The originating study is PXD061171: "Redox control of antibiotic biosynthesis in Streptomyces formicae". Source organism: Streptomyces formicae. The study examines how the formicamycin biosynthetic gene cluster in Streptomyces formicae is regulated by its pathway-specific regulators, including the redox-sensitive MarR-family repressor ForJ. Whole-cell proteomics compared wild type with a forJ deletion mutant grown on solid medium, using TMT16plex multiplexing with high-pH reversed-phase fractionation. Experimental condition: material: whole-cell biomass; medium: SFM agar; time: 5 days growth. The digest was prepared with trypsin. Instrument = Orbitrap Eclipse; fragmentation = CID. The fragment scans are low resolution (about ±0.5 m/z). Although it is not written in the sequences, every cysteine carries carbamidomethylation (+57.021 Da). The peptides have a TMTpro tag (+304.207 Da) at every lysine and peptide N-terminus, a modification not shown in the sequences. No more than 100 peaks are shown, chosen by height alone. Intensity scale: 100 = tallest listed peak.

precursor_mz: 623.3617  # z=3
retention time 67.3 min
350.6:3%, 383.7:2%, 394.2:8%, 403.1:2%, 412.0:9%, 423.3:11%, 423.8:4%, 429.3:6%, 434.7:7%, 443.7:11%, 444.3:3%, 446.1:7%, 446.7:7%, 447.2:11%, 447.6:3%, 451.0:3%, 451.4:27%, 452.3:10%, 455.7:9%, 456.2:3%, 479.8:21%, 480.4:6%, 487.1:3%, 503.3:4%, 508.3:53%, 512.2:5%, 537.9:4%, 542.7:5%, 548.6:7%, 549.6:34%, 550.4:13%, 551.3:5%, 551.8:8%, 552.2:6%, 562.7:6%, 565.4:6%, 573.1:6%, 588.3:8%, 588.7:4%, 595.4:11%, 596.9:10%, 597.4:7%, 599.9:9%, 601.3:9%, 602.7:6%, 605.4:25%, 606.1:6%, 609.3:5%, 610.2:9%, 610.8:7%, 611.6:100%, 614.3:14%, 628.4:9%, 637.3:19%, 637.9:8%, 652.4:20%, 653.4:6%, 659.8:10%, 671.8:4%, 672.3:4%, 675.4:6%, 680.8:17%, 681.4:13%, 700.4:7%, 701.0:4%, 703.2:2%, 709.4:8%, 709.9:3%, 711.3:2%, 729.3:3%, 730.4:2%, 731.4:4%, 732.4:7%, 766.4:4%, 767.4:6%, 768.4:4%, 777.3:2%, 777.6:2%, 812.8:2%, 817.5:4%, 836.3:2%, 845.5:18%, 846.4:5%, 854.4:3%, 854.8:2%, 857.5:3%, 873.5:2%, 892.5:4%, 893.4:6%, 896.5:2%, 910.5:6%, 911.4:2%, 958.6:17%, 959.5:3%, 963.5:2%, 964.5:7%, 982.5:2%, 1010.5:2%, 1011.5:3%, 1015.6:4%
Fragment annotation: 451.4: y1 | 452.3: y1 M+1 | 455.7: y7 2+ | 479.8: b7 2+ | 508.3: y2 | 595.4: y3 | 599.9: b10-H2O 2+ | 628.4: b11-H2O 2+ | 637.3: b11 2+ | 652.4: y4 | 653.4: y4 M+1 | 675.4: b4 | 709.4: b13 2+ | 732.4: b5 | 766.4: y5 | 845.5: b6 | 846.4: b6 M+1 | 910.5: y7 | 911.4: y7 M+1 | 958.6: b7 | 959.5: b7 M+1 | 1015.6: b8
Rank 1: GEAIGLIGSNGSGK [very strong]
Modified residues: only the fixed ones | Chemical formula: C68[13C]14H140N18[15N]4O26 | Explained intensity: 32% | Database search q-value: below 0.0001 | Precursor neutral mass: 1867.063 Da | Order not shown by the fragments: G1-I4